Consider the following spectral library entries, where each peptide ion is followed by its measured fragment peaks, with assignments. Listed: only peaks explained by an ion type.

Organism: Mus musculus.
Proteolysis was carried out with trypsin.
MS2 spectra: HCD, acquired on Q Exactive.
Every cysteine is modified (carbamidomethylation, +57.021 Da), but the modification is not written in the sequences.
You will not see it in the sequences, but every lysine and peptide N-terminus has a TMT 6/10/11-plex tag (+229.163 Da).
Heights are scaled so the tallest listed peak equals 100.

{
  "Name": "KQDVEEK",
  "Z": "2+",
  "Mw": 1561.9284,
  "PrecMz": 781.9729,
  "mz_values": [230.171, 830.515, 376.276, 733.433, 587.430, 505.318, 976.519, 1058.620, 559.436, 634.359],
  "intensity_values": [100, 37, 29, 24, 20, 12, 9, 6, 5, 5],
  "ann": ["whole tag", "b3", "y1", "y4", "b1", "y2", "y6", "b5", "a1", "y3"]
}
ID confidence: good, 95%

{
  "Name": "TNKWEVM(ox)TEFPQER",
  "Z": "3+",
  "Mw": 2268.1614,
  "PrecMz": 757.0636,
  "mz_values": [230.171, 559.325, 736.063, 175.119, 676.342, 735.728, 608.859, 529.274, 989.466, 401.763, 494.803, 512.247, 355.162, 805.384, 120.081, 906.432, 1088.539, 331.218, 158.093, 303.223, 304.162, 1217.579, 112.087, 445.261, 1404.668, 1403.660],
  "intensity_values": [100, 100, 77, 66, 46, 41, 36, 31, 27, 27, 22, 22, 18, 17, 15, 15, 14, 13, 13, 10, 9, 9, 8, 8, 7, 6],
  "ann": ["whole tag", "b5(2+)", "parent-64(3+) M+1", "y1", "y5", "parent-64(3+)", "b6(2+)", "y4", "y8-64", "b3(2+)", "b4(2+)", "y4-17", "internal PQE", "y6", "immonium F", "y7", "y9-64", "b1", "y1-17", "a1", "y2", "y10-64", "immonium R-17", "b2", "y11-64 M+1", "y11-64"]
}
ID confidence: firm, 99%

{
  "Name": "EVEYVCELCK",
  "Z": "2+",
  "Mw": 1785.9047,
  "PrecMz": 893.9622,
  "mz_values": [230.170, 359.213, 587.324, 331.218, 376.276, 458.282, 750.387, 536.307, 938.463, 430.287, 649.391, 849.456, 559.329, 722.392, 1138.530, 1037.532, 778.434, 1201.601, 136.076, 1009.489, 1200.595, 1428.702, 290.081, 403.165, 1329.639, 229.119, 1251.610, 821.461, 133.043, 392.182, 921.444, 102.056, 1110.536],
  "intensity_values": [100, 67, 49, 34, 28, 27, 27, 22, 14, 14, 14, 12, 10, 8, 7, 6, 5, 5, 4, 4, 4, 3, 3, 3, 3, 3, 3, 2, 2, 2, 2, 2, 2],
  "ann": ["whole tag", "b1", "b3", "a1", "y1", "b2", "b4", "y2", "y5", "a2", "y3", "b5", "a3", "a4", "b7", "y6", "y4", "y7 M+1", "immonium Y", "b6", "y7", "y9", "internal CE", "internal CEL", "y8", "internal VE", "b8", "a5", "immonium C(cam)", "internal VEY", "y5-17", "immonium E", "a7"]
}
ID confidence: firm, 99%